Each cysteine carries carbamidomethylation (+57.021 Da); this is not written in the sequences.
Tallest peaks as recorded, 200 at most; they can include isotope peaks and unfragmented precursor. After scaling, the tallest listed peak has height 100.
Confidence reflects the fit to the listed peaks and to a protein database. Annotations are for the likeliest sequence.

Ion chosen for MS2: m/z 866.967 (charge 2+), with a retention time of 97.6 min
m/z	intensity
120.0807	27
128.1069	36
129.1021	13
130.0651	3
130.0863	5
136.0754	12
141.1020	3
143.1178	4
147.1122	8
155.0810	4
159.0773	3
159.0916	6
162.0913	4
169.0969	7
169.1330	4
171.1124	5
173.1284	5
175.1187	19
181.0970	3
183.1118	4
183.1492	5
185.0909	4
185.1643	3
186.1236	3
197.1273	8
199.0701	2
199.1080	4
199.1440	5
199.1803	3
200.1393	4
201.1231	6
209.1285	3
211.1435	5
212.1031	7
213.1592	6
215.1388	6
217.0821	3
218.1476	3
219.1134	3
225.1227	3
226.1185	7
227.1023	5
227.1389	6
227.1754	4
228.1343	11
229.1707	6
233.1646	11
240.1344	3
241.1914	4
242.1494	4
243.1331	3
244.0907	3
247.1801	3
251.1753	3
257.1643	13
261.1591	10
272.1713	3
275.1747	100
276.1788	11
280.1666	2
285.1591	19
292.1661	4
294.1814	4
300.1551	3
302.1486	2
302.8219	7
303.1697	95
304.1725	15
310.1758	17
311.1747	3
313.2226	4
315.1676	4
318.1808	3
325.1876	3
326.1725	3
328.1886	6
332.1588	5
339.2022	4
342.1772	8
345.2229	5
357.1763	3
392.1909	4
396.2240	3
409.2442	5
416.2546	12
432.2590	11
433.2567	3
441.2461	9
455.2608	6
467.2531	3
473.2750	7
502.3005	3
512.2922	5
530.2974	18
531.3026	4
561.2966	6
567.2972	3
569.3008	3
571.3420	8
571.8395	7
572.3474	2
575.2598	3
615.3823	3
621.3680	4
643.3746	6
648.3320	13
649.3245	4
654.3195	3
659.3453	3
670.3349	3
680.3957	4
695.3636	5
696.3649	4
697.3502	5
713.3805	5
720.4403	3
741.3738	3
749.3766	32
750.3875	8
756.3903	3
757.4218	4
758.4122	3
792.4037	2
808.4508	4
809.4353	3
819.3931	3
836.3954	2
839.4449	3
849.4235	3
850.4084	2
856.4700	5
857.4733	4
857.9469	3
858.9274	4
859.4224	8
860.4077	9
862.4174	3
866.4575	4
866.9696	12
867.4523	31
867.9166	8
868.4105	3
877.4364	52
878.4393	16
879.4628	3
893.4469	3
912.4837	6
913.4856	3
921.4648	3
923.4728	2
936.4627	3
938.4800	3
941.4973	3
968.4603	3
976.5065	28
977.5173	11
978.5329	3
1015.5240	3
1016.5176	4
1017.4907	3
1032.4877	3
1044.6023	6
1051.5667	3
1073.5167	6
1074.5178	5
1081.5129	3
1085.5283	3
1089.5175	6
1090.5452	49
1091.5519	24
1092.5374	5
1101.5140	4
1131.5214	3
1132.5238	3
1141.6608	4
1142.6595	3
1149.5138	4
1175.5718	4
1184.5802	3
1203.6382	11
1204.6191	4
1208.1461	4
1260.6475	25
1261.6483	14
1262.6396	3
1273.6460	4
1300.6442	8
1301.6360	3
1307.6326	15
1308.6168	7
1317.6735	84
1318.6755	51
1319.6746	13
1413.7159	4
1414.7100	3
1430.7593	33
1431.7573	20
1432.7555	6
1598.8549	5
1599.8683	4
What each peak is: 175.1187 y1 +R; 345.2229 y3 +GL; 432.2590 y4 +S; 561.2966 y5 +E; 648.3320 y6 +S; 749.3766 y7 +T; 877.4364 y8 +Q; 976.5065 y9 +V; 1090.5452 y10 +N; 1203.6382 y11 +L; 1260.6475 y12 +G; 1317.6735 y13 +G; 659.3453 y13^2+; 1430.7593 y14 +I; 303.1697 b2 +[Acetyl]-LF; 416.2546 b3 +I; 473.2750 b4 +G; 530.2974 b5 +G; 643.3746 b6 +L; 757.4218 b7 +N; 859.4224 y8-H2O; 860.4077 y8-NH3; 1073.5167 y10-NH3; 1300.6442 y13-NH3; 1413.7159 y14-NH3; 285.1591 b2-H2O; 455.2608 b4-H2O; 512.2922 b5-H2O; 128.1069 a1; 275.1747 a2; 502.3005 a5; 615.3823 a6; 866.9696 p^2+; 143.1178 int IG-CO; 171.1124 int IG; 199.0701 int SE-H2O; 200.1393 int LN-CO; 217.0821 int SE; 228.1343 int LN; 233.1646 int FI-CO; 261.1591 int FI; 318.1808 int FIG; 342.1772 int NVQ; 120.0807 imm(F); 276.1788 a2 iso1; 304.1725 b2 iso1; 531.3026 b5 iso1; 878.4393 y8 iso1; 977.5173 y9 iso1; 1074.5178 y10-NH3 iso1; 1091.5519 y10 iso1; 1261.6483 y12 iso1; 1318.6755 y13 iso1; 1319.6746 y13 iso2; 1414.7100 y14-NH3 iso1; 1431.7573 y14 iso1; 1432.7555 y14 iso2
Proposed peptide: [Acetyl]-LFIGGLNVQTSESGLR, 80%; alternatively other, 20%

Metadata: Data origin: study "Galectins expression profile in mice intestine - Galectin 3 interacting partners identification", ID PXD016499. Sample origin: Mus musculus. Conditions of this sample: strain: C57BL/6; material: jejunum enterocytes. The protein sample was treated with trypsin for digestion. Tandem mass spectra were obtained by HCD.